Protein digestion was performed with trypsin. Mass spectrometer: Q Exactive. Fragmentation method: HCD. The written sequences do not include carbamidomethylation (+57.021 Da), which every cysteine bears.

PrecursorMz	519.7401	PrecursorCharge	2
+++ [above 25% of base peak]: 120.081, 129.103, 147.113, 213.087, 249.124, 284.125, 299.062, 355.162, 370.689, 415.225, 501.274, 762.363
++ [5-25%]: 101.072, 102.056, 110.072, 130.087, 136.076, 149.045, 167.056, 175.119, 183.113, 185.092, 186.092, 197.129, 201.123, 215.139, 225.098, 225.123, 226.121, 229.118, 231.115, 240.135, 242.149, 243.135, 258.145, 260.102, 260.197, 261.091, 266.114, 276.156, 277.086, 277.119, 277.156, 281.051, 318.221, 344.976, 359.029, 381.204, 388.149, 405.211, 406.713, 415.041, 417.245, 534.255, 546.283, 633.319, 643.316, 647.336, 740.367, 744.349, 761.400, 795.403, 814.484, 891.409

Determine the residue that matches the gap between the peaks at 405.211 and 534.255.
The gap amounts to 129.044; the matching residue is glutamate (E) at residue mass 129.043.

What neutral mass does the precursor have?
From (m/z − 1.00728) × 2 we get 1037.466 Da.

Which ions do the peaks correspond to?
175.119 y1; 405.211 y3; 534.255 y4; 633.319 y5; 762.363 y6; 277.119 b2; 744.349 y6-H2O; 891.409 y7-H2O; 388.149 b3-H2O; 102.056 a1; 249.124 a2; 120.081 imm. F

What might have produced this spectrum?
EFEVETER (90%)

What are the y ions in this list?
y1, y3, y4, y5 and y6.

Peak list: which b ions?
b2.